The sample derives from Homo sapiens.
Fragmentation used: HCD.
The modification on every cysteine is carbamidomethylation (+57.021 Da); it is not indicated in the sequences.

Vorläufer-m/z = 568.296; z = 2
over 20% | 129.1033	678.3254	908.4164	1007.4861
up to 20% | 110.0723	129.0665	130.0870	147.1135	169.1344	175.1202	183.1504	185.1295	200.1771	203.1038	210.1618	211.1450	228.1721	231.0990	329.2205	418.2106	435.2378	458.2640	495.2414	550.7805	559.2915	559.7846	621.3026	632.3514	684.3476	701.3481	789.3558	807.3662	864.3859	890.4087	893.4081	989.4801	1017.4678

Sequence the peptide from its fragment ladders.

The 2+ precursor ion, m/z 568.296, has neutral mass 1134.577 Da.

y ions: C-terminus first, starting mass water plus a proton (19.018):
y1 175.1202: +156.1024 = R
y3 435.2378: +260.1176 = perhaps L/I + M(+15.99), or P + Y (order unknown)
y? 621.3026: +186.0648 = perhaps W, or A + D, or E + G (order unknown)
y? 678.3254: +57.0228 = G
y? 807.3662: +129.0408 = E
y? 908.4164: +101.0502 = T
y? 1007.4861: +99.0697 = V
MH+ minus the last y ion: 128.10 = K

b ions read from the N-terminal end; the starting point is a proton (1.007):
b2 228.1721: +227.1648 = perhaps K + V (order unknown)
b3 329.2205: +101.0484 = T
b4 458.2640: +129.0435 = E
b? 701.3481: +243.0841 = perhaps D + Q, or E + N, or G + W (order unknown)
From the last b ion up to MH+ less water: 416.23 = an unread stretch

Putting the steps together: KVTEG<186.0648><260.1176>R. This is not a full sequence.

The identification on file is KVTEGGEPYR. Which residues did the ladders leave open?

Gap 186.0648 -> GE (186.064)
Gap 260.1176 -> PY (260.116)
Calculated mass 1134.567 Da; observed 1134.577 Da.

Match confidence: confident, 99%
Peak assignments: 175.1202 is y1, 435.2378 is y3, 621.3026 is y5, 678.3254 is y6, 807.3662 is y7, 908.4164 is y8, 1007.4861 is y9, 228.1721 is b2, 329.2205 is b3, 458.2640 is b4, 701.3481 is b7, 418.2106 is y3-NH3, 789.3558 is y7-H2O, 890.4087 is y8-H2O, 989.4801 is y9-H2O, 495.2414 is y9-H2O++, 210.1618 is b2-H2O, 211.1450 is b2-NH3, 200.1771 is a2, 559.2915 is p-H2O++, 559.7846 is p-NH3++, 203.1038 is int. TE-CO, 231.0990 is int. TE